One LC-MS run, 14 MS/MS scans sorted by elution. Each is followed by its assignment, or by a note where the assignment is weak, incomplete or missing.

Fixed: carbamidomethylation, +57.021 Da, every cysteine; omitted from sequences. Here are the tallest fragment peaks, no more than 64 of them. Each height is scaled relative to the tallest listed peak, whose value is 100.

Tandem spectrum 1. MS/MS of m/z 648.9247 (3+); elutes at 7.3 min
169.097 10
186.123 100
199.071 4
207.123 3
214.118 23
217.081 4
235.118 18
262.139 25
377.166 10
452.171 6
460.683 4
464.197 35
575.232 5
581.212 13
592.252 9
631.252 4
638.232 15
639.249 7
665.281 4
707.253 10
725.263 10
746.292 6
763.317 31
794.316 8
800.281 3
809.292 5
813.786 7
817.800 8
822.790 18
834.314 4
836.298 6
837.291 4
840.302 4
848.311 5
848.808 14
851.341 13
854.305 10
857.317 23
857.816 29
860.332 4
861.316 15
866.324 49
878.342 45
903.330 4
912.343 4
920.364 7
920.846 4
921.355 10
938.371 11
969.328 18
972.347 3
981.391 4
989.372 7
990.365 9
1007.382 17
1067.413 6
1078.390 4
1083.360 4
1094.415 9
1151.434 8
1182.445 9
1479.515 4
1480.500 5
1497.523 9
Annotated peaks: 186.123 [a2]; 199.071 [internal-SE-H2O]; 207.123 [internal-PH-CO]; 214.118 [b2]; 217.081 [internal-SE]; 235.118 [internal-PH]; 262.139 [y2]; 377.166 [y3]; 452.171 [internal-PHGC]; 460.683 [b9-H2O++]; 464.197 [y4]; 575.232 [y5-NH3]; 581.212 [internal-PHGCE]; 592.252 [y5]; 631.252 [y6-H2O]; 638.232 [internal-PHGCEG]; 665.281 [b6]; 746.292 [y7-NH3]; 763.317 [y7]; 794.316 [b7]; 809.292 [y15-NH3++]; 817.800 [y15++]; 834.314 [b8-NH3]; 851.341 [b8]; 857.317 [y16-H2O++]; 857.816 [y16-NH3++]; 860.332 [y8-H2O]; 861.316 [y8-NH3]; 866.324 [y16++]; 878.342 [y8]; 920.364 [b9-H2O]; 921.355 [b9-NH3]; 938.371 [b9]; 989.372 [y9-H2O]; 990.365 [y9-NH3]; 1007.382 [y9]; 1067.413 [b10]; 1094.415 [y10]; 1151.434 [y11]; 1182.445 [b11]; 1479.515 [y14-H2O]; 1480.500 [y14-NH3]; 1497.523 [y14]
What it could be:
  NVPHGCEGSEDNGQSDDK: 99%
PTMs: only the fixed ones | Formula: C74H113N25O35S | Calculated monoisotopic mass: 1943.7552 Da | Precursor mass error: -1.5 ppm | Protein match: Zinc-regulated transporter 3 (ZRT3, P34240)

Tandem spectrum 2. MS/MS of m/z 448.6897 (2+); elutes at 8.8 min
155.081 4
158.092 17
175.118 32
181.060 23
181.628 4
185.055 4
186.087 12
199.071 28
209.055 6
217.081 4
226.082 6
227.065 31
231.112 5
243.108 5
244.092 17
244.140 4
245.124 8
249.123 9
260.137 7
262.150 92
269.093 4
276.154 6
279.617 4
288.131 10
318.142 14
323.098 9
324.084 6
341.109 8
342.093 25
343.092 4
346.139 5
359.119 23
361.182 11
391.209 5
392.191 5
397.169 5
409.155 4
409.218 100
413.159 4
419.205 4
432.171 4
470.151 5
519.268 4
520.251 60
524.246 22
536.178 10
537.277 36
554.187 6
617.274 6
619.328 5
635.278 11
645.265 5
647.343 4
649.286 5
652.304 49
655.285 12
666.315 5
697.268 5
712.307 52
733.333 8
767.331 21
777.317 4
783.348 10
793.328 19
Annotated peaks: 158.092 [y1-NH3]; 175.118 [y1]; 217.081 [a2]; 227.065 [b2-H2O]; 244.092 [internal-DQ]; 244.140 [y2-H2O]; 245.124 [y2-NH3]; 260.137 [y4-H2O++]; 262.150 [y2]; 318.142 [y5-NH3++]; 342.093 [b3-H2O]; 359.119 [internal-DDQ]; 391.209 [y3-H2O]; 392.191 [y3-NH3]; 409.218 [y3]; 470.151 [b4-H2O]; 519.268 [y4-H2O]; 520.251 [y4-NH3]; 537.277 [y4]; 635.278 [y5-NH3]; 652.304 [y5]; 767.331 [y6]
What it could be:
  EDDQFSR: 99%
PTMs: none | Formula: C36H53N11O16 | Calculated monoisotopic mass: 895.3672 Da | Precursor mass error: -2.6 ppm
Another precursor seems to contribute: NAGMYGER (2+), giving 186.087 [b2]; 243.108 [b3]; 361.182 [y3]; 524.246 [y4]; 655.285 [y5]; 712.307 [y6]; 783.348 [y7]

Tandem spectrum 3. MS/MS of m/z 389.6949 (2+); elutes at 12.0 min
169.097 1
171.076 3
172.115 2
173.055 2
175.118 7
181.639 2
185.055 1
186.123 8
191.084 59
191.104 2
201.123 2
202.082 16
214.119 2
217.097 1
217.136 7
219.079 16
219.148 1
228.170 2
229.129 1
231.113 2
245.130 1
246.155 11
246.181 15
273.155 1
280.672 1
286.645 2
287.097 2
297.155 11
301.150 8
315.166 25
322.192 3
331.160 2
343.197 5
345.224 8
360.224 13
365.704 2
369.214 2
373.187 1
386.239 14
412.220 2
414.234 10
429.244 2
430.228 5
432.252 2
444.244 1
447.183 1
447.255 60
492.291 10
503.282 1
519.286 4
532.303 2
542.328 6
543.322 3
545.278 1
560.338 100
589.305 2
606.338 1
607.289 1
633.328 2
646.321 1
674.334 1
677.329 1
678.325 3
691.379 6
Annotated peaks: 173.055 [b2]; 175.118 [y1]; 229.129 [y2-NH3]; 246.155 [y2]; 287.097 [b3]; 345.224 [y3]; 492.291 [y4]; 589.305 [y5-NH3]; 606.338 [y5]
What it could be:
  DGNFVAR: 90%
PTMs: none | Formula: C33H51N11O11 | Calculated monoisotopic mass: 777.3770 Da | Precursor mass error: -2.2 ppm | Protein match: Putative guanine nucleotide-exchange factor SED4 (SED4, P25365)

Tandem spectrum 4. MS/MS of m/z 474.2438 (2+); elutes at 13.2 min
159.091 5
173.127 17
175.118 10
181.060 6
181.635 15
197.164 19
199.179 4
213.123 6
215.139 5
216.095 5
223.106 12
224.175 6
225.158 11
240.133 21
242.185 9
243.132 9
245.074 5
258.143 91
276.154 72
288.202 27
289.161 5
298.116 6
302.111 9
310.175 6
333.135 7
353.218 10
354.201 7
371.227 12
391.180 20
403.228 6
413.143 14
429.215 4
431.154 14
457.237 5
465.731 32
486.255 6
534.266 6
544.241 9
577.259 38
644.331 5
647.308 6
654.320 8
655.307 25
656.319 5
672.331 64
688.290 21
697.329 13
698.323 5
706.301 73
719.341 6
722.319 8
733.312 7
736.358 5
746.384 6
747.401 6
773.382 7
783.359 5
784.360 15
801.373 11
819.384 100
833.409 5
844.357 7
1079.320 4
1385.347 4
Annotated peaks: 159.091 [imm. W]; 215.139 [internal-LE-CO]; 224.175 [b2-H2O]; 225.158 [b2-NH3]; 242.185 [b2]; 243.132 [internal-LE]; 245.074 [internal-DE]; 258.143 [y2-H2O]; 276.154 [y2]; 302.111 [internal-WD]; 353.218 [b3-H2O]; 354.201 [b3-NH3]; 371.227 [b3]; 391.180 [y3]; 413.143 [internal-EWD-H2O]; 431.154 [internal-EWD]; 465.731 [parent-NH3++]; 544.241 [internal-LEWD]; 577.259 [y4]; 654.320 [b5-H2O]; 655.307 [b5-NH3]; 672.331 [b5]; 688.290 [y5-H2O]; 706.301 [y5]; 773.382 [a6]; 783.359 [b6-H2O]; 801.373 [b6]; 819.384 [y6]
What it could be:
  KLEWDEK: 99%
PTMs: none | Formula: C43H66N10O14 | Calculated monoisotopic mass: 946.4760 Da | Precursor mass error: -3.1 ppm | Protein match: 3-keto-steroid reductase ERG27 (ERG27, Q12452)

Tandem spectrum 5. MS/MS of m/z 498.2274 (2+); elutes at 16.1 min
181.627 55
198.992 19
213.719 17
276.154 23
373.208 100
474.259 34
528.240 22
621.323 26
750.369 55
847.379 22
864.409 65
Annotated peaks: 276.154 [y2]; 373.208 [y3]; 474.259 [y4]; 621.323 [y5]; 750.369 [y6]; 847.379 [y7-NH3]; 864.409 [y7]
What it could be:
  MNEFTPEK: 99%
PTMs: none | Formula: C43H66N10O15S | Calculated monoisotopic mass: 994.4430 Da | Precursor mass error: -2.7 ppm | Protein match: U3 small nucleolar RNA-associated protein 11 (UTP11, P34247)

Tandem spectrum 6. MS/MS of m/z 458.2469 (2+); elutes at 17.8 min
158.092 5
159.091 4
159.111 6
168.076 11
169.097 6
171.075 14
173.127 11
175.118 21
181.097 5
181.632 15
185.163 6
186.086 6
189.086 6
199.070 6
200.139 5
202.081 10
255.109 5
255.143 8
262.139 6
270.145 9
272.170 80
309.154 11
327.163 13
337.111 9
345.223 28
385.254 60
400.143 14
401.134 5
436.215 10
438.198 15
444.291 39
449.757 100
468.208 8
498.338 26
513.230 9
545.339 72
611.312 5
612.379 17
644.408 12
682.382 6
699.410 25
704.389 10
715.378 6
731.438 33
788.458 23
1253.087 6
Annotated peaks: 158.092 [y1-NH3]; 175.118 [y1]; 189.086 [a2]; 199.070 [b2-H2O]; 255.143 [y2-NH3]; 272.170 [y2]; 385.254 [y3]; 400.143 [b4-H2O]; 498.338 [y4]; 513.230 [b5-H2O]; 612.379 [y5]; 682.382 [y6-NH3]; 699.410 [y6]
What it could be:
  ESSNILPR: 99%
PTMs: none | Formula: C38H66N12O14 | Calculated monoisotopic mass: 914.4821 Da | Precursor mass error: -3.2 ppm | Protein match: Uncharacterized ABC transporter ATP-binding protein YDR061W (YDR061W, Q12298)

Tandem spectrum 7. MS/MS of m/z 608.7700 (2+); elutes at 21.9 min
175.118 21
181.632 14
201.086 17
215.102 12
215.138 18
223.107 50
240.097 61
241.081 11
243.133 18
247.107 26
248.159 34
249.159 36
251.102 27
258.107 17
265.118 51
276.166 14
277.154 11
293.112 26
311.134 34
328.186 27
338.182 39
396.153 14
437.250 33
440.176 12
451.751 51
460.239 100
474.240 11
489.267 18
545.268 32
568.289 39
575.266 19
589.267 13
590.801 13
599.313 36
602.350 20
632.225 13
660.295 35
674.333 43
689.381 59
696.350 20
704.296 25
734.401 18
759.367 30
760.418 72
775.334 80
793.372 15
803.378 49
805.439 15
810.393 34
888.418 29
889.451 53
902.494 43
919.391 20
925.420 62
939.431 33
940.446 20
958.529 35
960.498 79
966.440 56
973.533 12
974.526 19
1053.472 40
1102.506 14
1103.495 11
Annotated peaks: 223.107 [a2]; 248.159 [y2]; 251.102 [b2]; 396.153 [b3-H2O]; 460.239 [y4]; 575.266 [y5]; 674.333 [y6]; 803.378 [y7]; 966.440 [y8]; 1053.472 [y9]
What it could be:
  YSYEVDPDTK: 99%
PTMs: none | Formula: C54H77N11O21 | Calculated monoisotopic mass: 1215.5295 Da | Precursor mass error: -3.4 ppm | Protein match: Periplasmic acid trehalase ATH1 (ATH1, P48016)
Another precursor seems to contribute: EQAEASIDNLK (2+), giving 258.107 [b2]; 489.267 [y4]; 602.350 [y5]; 689.381 [y6]; 760.418 [y7]; 960.498 [y9]

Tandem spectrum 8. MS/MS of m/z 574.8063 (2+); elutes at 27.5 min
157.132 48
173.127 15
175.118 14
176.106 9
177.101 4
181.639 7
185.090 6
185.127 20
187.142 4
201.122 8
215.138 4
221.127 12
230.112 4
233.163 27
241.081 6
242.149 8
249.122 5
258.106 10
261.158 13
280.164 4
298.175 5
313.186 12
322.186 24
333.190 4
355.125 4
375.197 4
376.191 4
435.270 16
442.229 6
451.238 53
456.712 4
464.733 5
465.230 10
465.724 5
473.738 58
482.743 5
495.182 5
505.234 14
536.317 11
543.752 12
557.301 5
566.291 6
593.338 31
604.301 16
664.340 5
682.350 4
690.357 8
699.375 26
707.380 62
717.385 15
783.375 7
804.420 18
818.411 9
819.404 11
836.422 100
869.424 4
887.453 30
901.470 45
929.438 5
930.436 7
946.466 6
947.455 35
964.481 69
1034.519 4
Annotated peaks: 157.132 [a2]; 175.118 [y1]; 185.127 [b2]; 187.142 [internal-TI-CO]; 215.138 [internal-TI]; 230.112 [internal-QE-CO]; 242.149 [internal-LQ]; 258.106 [internal-QE]; 313.186 [b3]; 322.186 [y2]; 435.270 [y3]; 442.229 [b4]; 473.738 [y8-H2O++]; 482.743 [y8++]; 536.317 [y4]; 566.291 [parent-NH3++]; 593.338 [y5]; 690.357 [y6-NH3]; 707.380 [y6]; 818.411 [y7-H2O]; 836.422 [y7]; 946.466 [y8-H2O]; 947.455 [y8-NH3]; 964.481 [y8]
What it could be:
  ALQENGTIFR: 99%
PTMs: none | Formula: C50H81N15O16 | Calculated monoisotopic mass: 1147.5986 Da | Precursor mass error: -0.5 ppm | Protein match: Nucleoporin ASM4 (ASM4, Q05166)
Another precursor seems to contribute: LFSTPNINNK (2+), giving 261.158 [b2]; 375.197 [y3]; 699.375 [y6]; 887.453 [b8]; 1034.519 [y9]

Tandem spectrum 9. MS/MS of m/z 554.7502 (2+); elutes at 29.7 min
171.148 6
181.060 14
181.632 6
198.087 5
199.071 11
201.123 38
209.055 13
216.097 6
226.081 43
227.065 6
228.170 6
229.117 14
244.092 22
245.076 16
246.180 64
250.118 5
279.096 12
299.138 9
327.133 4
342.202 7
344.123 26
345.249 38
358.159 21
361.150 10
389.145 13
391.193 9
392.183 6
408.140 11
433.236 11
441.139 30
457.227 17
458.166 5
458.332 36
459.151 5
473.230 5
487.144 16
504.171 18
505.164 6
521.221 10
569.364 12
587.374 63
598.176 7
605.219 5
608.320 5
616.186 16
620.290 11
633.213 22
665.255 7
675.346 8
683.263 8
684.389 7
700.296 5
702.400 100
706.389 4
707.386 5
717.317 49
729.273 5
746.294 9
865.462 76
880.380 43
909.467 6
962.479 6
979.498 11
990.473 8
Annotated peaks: 201.123 [a2]; 229.117 [b2]; 391.193 [y3]; 392.183 [b3]; 700.296 [b5-H2O]; 717.317 [y5]; 880.380 [y6]
What it could be:
  DLYYYSER: 85%
PTMs: none | Formula: C51H69N11O17 | Calculated monoisotopic mass: 1107.4873 Da | Precursor mass error: -1.3 ppm | Protein match: Periplasmic acid trehalase ATH1 (ATH1, P48016)
Another precursor seems to contribute: ENYDELVVK (2+), giving 244.092 [b2]; 246.180 [y2]; 345.249 [y3]; 458.332 [y4]; 587.374 [y5]; 702.400 [y6]; 865.462 [y7]

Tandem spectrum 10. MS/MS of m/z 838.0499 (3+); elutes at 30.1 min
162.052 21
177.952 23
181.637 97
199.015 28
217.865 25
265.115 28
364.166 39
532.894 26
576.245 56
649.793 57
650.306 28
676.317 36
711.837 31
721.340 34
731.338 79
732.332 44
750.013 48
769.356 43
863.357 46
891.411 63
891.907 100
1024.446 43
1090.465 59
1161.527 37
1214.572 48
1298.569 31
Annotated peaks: 265.115 [b2]; 364.166 [y3]; 576.245 [y5]; 649.793 [y12++]; 676.317 [b12++]; 711.837 [b13++]; 731.338 [b6]; 750.013 [y21+++]; 863.357 [y8]; 891.411 [y17++]; 891.907 [y17++ isotope]; 1161.527 [y11]; 1214.572 [b11]; 1298.569 [y12]
What it could be:
  TYSLHEPTDAVHANIDTAPDGCK: 90%
PTMs: only the fixed ones | Formula: C106H162N30O39S | Calculated monoisotopic mass: 2511.1336 Da | Precursor mass error: -2.3 ppm | Protein match: Major facilitator superfamily domain-containing protein YCR023C (YCR023C, P25351)

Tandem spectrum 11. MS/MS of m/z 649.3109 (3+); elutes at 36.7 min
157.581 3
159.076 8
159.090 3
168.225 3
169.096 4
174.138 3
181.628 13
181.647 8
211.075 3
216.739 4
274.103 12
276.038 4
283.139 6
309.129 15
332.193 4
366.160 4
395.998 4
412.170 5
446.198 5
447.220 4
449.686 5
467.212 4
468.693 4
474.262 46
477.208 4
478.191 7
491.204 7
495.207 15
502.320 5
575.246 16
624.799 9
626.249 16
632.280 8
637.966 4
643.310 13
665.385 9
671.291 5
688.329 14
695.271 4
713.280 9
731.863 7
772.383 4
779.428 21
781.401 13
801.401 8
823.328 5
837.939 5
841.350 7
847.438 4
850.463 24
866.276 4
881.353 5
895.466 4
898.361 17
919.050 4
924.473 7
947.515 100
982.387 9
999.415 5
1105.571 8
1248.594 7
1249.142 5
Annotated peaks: 159.076 [internal-GT]; 159.090 [imm. W]; 169.096 [internal-PA]; 283.139 [internal-PAN]; 309.129 [b3]; 412.170 [b7-H2O++]; 449.686 [b8++]; 467.212 [a4]; 474.262 [y8++]; 478.191 [internal-ANYE]; 491.204 [b9-H2O++]; 495.207 [b4]; 502.320 [y4]; 575.246 [b11-H2O++]; 626.249 [b5]; 643.310 [parent-H2O+++]; 665.385 [y5]; 688.329 [internal-PANYEL]; 695.271 [b6-H2O]; 713.280 [b6]; 779.428 [y6]; 823.328 [b7-H2O]; 841.350 [b7]; 850.463 [y7]; 898.361 [b8]; 947.515 [y8]; 982.387 [b9-NH3]; 999.415 [b9]; 1105.571 [y10]
What it could be:
  NGHWMSQGTPANYELIK: 99%
PTMs: none | Formula: C86H128N24O26S | Calculated monoisotopic mass: 1944.9152 Da | Precursor mass error: -2.2 ppm | Protein match: Ribonuclease T2-like (RNY1, Q02933)

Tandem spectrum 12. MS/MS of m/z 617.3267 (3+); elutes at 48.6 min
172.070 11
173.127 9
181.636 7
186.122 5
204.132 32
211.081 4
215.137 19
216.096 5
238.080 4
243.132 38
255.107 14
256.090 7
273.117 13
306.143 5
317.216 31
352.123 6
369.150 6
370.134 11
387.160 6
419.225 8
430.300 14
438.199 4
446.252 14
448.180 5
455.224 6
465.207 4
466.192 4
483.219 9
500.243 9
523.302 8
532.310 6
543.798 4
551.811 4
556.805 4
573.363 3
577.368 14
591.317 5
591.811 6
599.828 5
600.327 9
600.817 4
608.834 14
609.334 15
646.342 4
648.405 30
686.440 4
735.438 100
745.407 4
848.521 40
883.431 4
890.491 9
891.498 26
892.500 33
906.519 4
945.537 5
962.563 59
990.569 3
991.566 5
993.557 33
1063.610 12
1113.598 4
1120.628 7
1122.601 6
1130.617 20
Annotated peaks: 173.127 [a2]; 735.438 [y6-H2O]
What it could be:
  SLQIDDVYYLLHDKK: 60%

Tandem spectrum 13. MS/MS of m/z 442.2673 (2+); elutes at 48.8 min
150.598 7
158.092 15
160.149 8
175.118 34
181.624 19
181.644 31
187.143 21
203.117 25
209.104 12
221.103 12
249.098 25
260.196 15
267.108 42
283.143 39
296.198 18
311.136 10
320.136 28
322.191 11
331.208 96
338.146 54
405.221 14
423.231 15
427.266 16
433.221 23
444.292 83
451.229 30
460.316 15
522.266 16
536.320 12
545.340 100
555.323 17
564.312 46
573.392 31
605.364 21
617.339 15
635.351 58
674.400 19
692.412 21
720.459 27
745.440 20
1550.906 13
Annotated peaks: 260.196 [y2]; 283.143 [a2]; 311.136 [b2]; 573.392 [y5]; 720.459 [y6]
What it could be:
  YFLSLIK: 80%
  YFLSLLK: 10%
Leucine and isoleucine cannot be told apart here.

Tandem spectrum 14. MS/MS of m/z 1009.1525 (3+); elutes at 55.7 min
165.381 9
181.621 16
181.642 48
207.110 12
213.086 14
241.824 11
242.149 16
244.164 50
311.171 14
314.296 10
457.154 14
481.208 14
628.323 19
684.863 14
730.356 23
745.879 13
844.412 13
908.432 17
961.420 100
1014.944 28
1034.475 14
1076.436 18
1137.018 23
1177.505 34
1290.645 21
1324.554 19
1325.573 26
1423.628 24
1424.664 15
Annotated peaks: 207.110 [a2]; 481.208 [y9++]; 961.420 [y9]; 1076.436 [y10]; 1177.505 [y11]; 1324.554 [y12]; 1423.628 [y13]
What it could be:
  YAPDPPITHNVNIGIVFTDPESSEEAGR: 60%

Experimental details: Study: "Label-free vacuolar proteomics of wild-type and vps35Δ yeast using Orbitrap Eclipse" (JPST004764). Source organism: Saccharomyces cerevisiae. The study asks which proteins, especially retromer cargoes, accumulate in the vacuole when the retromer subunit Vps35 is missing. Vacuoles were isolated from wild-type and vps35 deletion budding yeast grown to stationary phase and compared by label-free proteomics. Recorded for this sample: strain: BY4741; material: isolated vacuoles; genotype: vps35 deletion; time: stationary phase. The digesting enzyme was trypsin. Mass spectrometer Orbitrap Eclipse, fragmentation HCD.